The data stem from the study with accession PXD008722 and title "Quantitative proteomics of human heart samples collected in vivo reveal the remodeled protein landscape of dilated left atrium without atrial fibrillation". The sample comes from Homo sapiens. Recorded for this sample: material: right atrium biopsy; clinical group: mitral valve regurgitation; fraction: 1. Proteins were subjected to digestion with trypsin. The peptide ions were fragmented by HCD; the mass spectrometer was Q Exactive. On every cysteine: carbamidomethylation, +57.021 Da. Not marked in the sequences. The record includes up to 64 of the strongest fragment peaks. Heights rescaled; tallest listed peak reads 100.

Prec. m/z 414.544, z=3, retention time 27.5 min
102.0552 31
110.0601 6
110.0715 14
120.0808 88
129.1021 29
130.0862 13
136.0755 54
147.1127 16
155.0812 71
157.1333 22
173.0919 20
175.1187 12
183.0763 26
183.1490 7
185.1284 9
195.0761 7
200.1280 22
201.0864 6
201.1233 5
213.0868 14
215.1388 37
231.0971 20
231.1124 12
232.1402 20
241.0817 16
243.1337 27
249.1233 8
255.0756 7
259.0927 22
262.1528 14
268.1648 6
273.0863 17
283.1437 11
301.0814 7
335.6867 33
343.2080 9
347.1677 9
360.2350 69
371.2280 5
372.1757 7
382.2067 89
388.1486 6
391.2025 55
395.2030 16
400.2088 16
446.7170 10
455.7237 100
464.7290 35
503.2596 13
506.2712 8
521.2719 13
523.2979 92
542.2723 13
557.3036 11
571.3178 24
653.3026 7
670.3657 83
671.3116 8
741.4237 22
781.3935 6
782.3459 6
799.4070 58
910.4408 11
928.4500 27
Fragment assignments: 147.11 -> y1 +K; 360.24 -> y3 +GR; 523.30 -> y4 +Y; 262.15 -> y4²⁺; 670.37 -> y5 +F; 335.69 -> y5²⁺; 799.41 -> y6 +E; 400.21 -> y6²⁺; 928.45 -> y7 +E; 464.73 -> y7²⁺; 521.27 -> y8²⁺ +L; 201.09 -> b2 +EA; 129.10 -> y1-H2O; 130.09 -> y1-NH3; 343.21 -> y3-NH3; 506.27 -> y4-NH3; 781.39 -> y6-H2O; 391.20 -> y6-H2O²⁺; 910.44 -> y7-H2O; 455.72 -> y7-H2O²⁺; 183.08 -> b2-H2O; 102.06 -> a1; 173.09 -> a2; 157.13 -> int. AL-CO; 185.13 -> int. AL; 215.14 -> int. LE-CO; 231.10 -> int. EE-CO; 241.08 -> int. EE-H2O; 243.13 -> int. LE; 259.09 -> int. EE; 372.18 -> int. LEE; 120.08 -> imm. F; 136.08 -> imm. Y
Candidate: EALEEFYGRK (0.99)
Modifications: none; Formula: C56H84N14O18; Calculated monoisotopic mass: 1240.6088 Da; Cleavages seen: 7 of 9; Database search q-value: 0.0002; From protein: Diphthine methyl ester synthase (DPH5, Q9H2P9); Taxon: Homo sapiens; Order not shown by the fragments: E1-A2, G8-R9